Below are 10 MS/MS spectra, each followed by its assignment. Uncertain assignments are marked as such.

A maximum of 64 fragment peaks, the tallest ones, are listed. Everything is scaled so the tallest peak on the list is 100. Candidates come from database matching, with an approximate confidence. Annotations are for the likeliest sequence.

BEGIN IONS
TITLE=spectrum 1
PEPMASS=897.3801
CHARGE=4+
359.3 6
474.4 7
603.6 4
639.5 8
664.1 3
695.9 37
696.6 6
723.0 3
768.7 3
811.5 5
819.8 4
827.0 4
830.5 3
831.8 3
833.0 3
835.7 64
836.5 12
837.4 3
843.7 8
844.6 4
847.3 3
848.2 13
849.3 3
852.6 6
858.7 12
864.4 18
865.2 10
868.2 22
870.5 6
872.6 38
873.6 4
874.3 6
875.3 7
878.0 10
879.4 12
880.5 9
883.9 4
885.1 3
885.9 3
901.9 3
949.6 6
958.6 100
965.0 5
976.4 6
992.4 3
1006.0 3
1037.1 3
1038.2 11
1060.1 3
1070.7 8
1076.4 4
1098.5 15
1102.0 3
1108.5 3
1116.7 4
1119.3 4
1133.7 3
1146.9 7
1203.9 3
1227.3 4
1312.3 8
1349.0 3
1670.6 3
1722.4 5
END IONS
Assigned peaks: 359.3 [y3], 847.3 [y7], 976.4 [y8], 1670.6 [y14], 835.7 [y14^2+], 1098.5 [y19^2+], 639.5 [b12^2+], 695.9 [b13^2+], 901.9 [b17^2+], 958.6 [b18^2+], 843.7 [y15-H3PO4^2+], 872.6 [parent-H3PO4^4+]
Peptide: M(+15.99)LPHAPGVQMQAIPEDAIPEES(+79.97)GDEDEEDPDK selected as M+1 (65%) or MLPHAPGVQM(+15.99)QAIPEDAIPEES(+79.97)GDEDEEDPDK selected as M+1 (20%)
The peaks do not settle the modification site.
Taxon: Mus musculus

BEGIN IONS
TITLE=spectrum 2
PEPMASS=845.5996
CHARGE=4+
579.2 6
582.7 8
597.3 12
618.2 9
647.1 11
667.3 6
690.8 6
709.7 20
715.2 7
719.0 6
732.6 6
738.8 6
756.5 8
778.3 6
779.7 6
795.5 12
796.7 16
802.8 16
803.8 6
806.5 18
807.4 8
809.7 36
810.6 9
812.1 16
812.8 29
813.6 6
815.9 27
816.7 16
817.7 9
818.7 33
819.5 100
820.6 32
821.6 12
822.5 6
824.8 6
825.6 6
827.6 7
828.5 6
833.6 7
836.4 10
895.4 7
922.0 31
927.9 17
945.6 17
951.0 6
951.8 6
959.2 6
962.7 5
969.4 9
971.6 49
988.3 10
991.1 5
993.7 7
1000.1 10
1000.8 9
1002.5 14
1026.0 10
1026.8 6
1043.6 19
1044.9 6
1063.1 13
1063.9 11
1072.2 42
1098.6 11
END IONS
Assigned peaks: 971.6 [y17^2+], 1000.1 [y18^2+], 1043.6 [y19^2+], 1072.2 [y20^2+], 927.9 [y27^3+], 597.3 [b8], 836.4 [b11], 951.0 [y18-H3PO4^2+], 579.2 [b8-H2O]
Peptide: GGPEGGAAPAAPC(+57.02)AAGSGPADTEM(+15.99)EEVFDHGS(+79.97)PGK selected as M+2 (75%) or another sequence or form (25%)

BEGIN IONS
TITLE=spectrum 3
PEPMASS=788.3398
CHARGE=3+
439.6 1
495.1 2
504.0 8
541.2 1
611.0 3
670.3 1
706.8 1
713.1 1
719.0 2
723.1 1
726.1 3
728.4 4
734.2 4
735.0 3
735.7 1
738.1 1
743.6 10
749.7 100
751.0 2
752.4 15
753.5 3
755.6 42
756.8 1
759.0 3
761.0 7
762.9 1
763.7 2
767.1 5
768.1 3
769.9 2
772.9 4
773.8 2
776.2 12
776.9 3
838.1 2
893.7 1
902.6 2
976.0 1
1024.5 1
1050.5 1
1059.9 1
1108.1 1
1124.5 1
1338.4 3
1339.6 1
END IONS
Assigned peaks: 749.7 [y6], 504.0 [y8^2+], 611.0 [y10^2+], 726.1 [y18^3+], 743.6 [b13^2+], 1338.4 [b12-H2O], 734.2 [b13-H2O^2+], 755.6 [parent-H3PO4^3+], 1339.6 [b12-H2O 13C]
Peptide: EGKEDEAS(+79.97)TDVDEKPKETM(+15.99)K selected as M+1 (85%) or EGKEDEAST(+79.97)DVDEKPKETM(+15.99)K selected as M+1 (5%)
The peaks do not settle the modification site.
Chemical formula: C92H153N24O44PS | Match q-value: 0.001 | Taxon: Mus musculus | Stretches of unproven order: E1-G2, K3-D10, V11-D12, P15-K20

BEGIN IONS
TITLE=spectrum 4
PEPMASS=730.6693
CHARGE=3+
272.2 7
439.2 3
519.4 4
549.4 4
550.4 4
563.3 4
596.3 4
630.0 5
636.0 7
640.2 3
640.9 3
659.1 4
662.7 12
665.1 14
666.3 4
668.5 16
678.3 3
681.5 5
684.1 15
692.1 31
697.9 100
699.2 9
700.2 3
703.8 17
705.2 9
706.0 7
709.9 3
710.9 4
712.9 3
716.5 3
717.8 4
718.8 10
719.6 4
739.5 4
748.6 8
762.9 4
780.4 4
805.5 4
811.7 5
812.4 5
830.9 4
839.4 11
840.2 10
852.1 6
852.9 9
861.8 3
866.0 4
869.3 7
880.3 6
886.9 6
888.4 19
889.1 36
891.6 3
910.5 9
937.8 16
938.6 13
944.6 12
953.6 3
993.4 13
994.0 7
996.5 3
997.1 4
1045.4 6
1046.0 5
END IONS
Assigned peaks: 272.2 [y2], 439.2 [y3], 780.4 [y6], 684.1 [y11^2+], 888.4 [y14^2+], 937.8 [y15^2+], 668.5 [y16^3+], 705.2 [b12^2+], 699.2 [y12-H3PO4^2+], 839.4 [y14-H3PO4^2+], 996.5 [y17-H3PO4^2+], 596.3 [b6-H3PO4], 910.5 [b8 or b16-H3PO4^2+], 697.9 [parent-H3PO4^3+]
Peptide: VSQVS(+79.97)LESLEKENVQS(+79.97)PR selected as M+1 (95%)
Chemical formula: C85H147N25O38P2 | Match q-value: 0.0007 | Taxon: Mus musculus | Stretches of unproven order: V1-S2, S5-E7, S8-E12, N13-Q15, P17-R18

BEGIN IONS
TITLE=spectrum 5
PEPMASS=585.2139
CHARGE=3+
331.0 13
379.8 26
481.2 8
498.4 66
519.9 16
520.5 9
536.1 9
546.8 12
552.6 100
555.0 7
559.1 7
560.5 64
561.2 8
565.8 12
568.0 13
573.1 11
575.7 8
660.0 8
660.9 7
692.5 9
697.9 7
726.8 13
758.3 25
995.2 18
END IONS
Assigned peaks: 758.3 [y6], 379.8 [y6^2+], 697.9 [y11^2+], 726.8 [y12^2+], 995.2 [b8], 498.4 [b8^2+], 546.8 [b9^2+], 575.7 [b11-H3PO4^2+], 331.0 [y5^2+ or y6-H3PO4^2+], 552.6 [parent-H3PO4^3+]
Peptide: YHGHS(+79.97)MSDPGVS(+79.97)YR selected as M+1 (30%) or YHGHSMS(+79.97)DPGVS(+79.97)YR selected as M+1 (25%) or YHGHSMS(+79.97)DPGVSY(+79.97)R selected as M+1 (10%) or YHGHS(+79.97)MSDPGVSY(+79.97)R selected as M+1 (10%) or another sequence or form (25%)
The peaks do not settle the modification site.

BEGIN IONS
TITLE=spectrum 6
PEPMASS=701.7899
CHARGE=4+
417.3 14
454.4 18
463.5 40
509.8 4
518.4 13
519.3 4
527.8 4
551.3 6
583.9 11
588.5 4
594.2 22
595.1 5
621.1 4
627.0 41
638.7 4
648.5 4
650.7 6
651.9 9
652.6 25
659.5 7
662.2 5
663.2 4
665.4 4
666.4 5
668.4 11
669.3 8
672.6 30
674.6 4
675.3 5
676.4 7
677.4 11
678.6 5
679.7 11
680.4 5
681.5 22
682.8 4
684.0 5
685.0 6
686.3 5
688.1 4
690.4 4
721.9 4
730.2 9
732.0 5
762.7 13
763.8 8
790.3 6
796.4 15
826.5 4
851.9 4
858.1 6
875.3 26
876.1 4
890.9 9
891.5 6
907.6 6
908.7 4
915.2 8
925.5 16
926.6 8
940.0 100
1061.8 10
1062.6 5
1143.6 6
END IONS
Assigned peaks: 417.3 [y4], 518.4 [y5], 681.5 [y6], 925.5 [y8], 463.5 [y8^2+], 940.0 [b15^2+], 1143.6 [b18^2+], 796.4 [b19^3+], 685.0 [b11-H3PO4^2+], 826.5 [b14-H3PO4^2+], 890.9 [b15-H3PO4^2+], 627.0 [b16-H3PO4^3+ or b15^3+], 677.4 [parent-H3PO4^4+], 519.3 [y5 13C], 926.6 [y8 13C]
Peptide: RLKS(+79.97)VEDEM(+15.99)DS(+79.97)PGEEPFYTGQGR selected as M+1 (98%)
Chemical formula: C111H173N31O48P2S | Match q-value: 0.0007 | Taxon: Mus musculus | Stretches of unproven order: R1-E15, P16-F17, G20-R23

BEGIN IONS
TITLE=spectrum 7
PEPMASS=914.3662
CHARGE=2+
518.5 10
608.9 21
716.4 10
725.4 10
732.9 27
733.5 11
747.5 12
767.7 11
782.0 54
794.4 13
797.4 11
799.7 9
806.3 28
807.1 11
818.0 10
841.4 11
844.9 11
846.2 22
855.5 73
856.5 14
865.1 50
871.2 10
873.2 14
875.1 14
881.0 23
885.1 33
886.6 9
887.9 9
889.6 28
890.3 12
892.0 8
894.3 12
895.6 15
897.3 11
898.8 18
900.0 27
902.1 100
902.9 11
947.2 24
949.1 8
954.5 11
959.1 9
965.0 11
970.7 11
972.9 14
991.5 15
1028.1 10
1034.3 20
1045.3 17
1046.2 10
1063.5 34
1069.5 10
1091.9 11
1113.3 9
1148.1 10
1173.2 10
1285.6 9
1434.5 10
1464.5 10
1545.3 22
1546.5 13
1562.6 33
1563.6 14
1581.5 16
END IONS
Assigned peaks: 1045.3 [b9], 1173.2 [b10], 1562.6 [b13], 782.0 [b13^2+], 855.5 [b14^2+], 947.2 [b9-H3PO4], 1464.5 [b13-H3PO4], 732.9 [b13-H3PO4^2+], 865.1 [parent-H3PO4^2+], 1046.2 [b9 13C], 1563.6 [b13 13C]
Peptide: C(+57.02)S(+79.97)DSGEEAEKEFIFV selected as M+1 (75%) or C(+57.02)SDS(+79.97)GEEAEKEFIFV selected as M+1 (10%) or another sequence or form (15%)
The peaks do not settle the modification site.

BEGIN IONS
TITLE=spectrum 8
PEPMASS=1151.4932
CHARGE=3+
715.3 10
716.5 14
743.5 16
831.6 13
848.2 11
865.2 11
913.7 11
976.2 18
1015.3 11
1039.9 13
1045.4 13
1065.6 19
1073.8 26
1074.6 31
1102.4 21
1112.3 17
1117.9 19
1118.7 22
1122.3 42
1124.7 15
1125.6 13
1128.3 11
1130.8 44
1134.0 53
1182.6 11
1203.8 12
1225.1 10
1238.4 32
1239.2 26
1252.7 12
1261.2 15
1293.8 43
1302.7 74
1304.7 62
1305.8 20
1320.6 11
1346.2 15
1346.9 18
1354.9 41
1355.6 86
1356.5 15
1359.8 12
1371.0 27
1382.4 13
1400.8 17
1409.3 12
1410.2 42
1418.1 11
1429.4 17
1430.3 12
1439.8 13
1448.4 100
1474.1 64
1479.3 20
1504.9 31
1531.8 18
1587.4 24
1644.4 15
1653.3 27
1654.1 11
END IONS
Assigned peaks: 848.2 [y7], 1045.4 [y18^2+], 1203.8 [y21^2+], 1261.2 [y22^2+], 1304.7 [y23^2+], 1354.9 [y24^2+], 1448.4 [y25^2+], 1504.9 [y26^2+], 743.5 [b6], 1238.4 [b22^2+], 1302.7 [b23^2+], 1474.1 [b26^2+], 1653.3 [b29^2+], 1293.8 [b23-H2O^2+], 1587.4 [b28-H2O^2+], 1644.4 [b29-H2O^2+], 715.3 [y6-H2O or a6], 1531.8 [y13 or b27^2+]
Peptide: DNLTLWTSDMQGDGEEQNKEALQDVEDENQ selected as M+1 (75%) or DNLTLWTSDMQ(+0.98)GDGEEQNKEALQDVEDENQ (5%) or another sequence or form (20%)
A deamidated peptide is hard to tell from a heavier isotope of the unmodified one.

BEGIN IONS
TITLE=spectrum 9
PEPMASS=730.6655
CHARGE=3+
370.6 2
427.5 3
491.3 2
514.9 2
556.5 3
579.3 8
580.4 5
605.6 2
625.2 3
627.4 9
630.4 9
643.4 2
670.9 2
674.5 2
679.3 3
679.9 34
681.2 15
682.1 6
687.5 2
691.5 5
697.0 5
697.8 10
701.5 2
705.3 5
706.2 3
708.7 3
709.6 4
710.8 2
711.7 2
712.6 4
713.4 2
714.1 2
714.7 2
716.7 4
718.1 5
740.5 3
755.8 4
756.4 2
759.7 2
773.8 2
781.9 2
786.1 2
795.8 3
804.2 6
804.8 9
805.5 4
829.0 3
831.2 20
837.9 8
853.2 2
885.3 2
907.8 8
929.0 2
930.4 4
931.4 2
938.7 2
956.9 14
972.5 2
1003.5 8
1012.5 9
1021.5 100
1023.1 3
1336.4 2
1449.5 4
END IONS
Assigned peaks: 831.2 [y7], 930.4 [y8], 1336.4 [y11], 1449.5 [y12], 627.4 [b6], 740.5 [b7], 491.3 [b9^2+], 630.4 [b11^2+], 679.9 [b12^2+], 837.9 [b15^2+], 956.9 [b17^2+], 1021.5 [b18^2+], 625.2 [y5-H2O], 1012.5 [b18-H2O^2+], 907.8 [b17-H3PO4^2+ or y16-H2O^2+], 697.8 [parent-H3PO4^3+], 931.4 [y8 13C]
Peptide: RAEAQALLQDYVSTQS(+79.97)AEE selected as M+1 (95%)
Chemical formula: C88H142N25O38P | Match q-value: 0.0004 | Stretches of unproven order: R1-A6, D10-Y11, S13-Q15, S16-A17

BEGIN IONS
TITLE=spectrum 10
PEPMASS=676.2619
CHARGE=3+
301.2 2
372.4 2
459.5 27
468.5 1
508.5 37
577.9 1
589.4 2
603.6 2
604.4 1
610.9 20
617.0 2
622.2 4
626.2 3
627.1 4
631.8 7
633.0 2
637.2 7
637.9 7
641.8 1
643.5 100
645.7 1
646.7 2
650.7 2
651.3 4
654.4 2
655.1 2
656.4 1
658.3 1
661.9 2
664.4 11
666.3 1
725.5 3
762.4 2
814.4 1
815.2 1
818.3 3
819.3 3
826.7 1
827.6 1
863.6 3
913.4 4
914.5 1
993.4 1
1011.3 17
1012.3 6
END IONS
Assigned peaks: 508.5 [y8^2+], 863.6 [y14^2+], 1011.3 [b8], 664.4 [y5-H3PO4], 913.4 [b8-H3PO4], 459.5 [y8-H3PO4^2+ or y7^2+], 643.5 [parent-H3PO4^3+], 914.5 [b8-H3PO4 13C], 1012.3 [b8 13C]
Peptide: YHGHS(+79.97)M(+15.99)SDPGVS(+79.97)YRTR selected as M+1 (30%) or YHGHS(+79.97)M(+15.99)SDPGVSY(+79.97)RTR selected as M+1 (10%) or YHGHS(+79.97)M(+15.99)SDPGVSYRT(+79.97)R selected as M+1 (10%) or YHGHSM(+15.99)S(+79.97)DPGVS(+79.97)YRTR selected as M+1 (5%) or another sequence or form (45%)
The peaks do not settle the modification site.

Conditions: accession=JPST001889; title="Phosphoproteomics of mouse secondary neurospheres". The sample analysed here came from Mus musculus. enzyme=trypsin. Acquisition instrument: LTQ Orbitrap. Fragment m/z values are accurate only to about 0.5.